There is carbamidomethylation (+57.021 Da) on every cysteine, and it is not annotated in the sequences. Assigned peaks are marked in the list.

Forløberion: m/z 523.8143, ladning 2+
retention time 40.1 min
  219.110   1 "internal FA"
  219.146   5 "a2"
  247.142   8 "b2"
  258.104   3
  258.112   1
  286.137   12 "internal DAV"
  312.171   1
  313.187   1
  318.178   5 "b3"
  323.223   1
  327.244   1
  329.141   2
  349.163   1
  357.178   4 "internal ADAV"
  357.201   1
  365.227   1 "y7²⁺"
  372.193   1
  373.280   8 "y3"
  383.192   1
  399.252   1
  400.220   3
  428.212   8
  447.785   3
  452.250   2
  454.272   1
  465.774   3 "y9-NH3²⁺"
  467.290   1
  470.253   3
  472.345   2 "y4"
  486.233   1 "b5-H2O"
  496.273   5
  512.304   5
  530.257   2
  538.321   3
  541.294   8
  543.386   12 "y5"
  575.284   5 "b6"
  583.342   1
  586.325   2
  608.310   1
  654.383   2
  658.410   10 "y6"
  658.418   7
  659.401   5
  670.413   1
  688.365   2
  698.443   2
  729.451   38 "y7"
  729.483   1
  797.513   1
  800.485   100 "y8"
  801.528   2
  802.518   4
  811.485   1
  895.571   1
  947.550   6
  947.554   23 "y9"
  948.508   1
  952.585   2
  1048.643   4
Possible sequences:
- VFAADAVLLK (99%)
Modified residues: none | Molecular formula: C50H83N11O13 | Calculated mass: 1045.6172 Da | Precursor error: -3.0 ppm | Matched intensity: 69% | Cleavages seen: 7 of 9 | From protein: Acetylglutamate kinase (argB, B8GYF5) | Residues: 48-57 | Organism: Caulobacter vibrioides | Stretches of unproven order: L8-K10

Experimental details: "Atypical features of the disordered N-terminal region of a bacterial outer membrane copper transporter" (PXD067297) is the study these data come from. Sample species: Caulobacter vibrioides NA1000. Recorded for this sample: strain: NA1000; medium: PYE. Protein cleavage by trypsin. Which instrument? timsTOF Pro.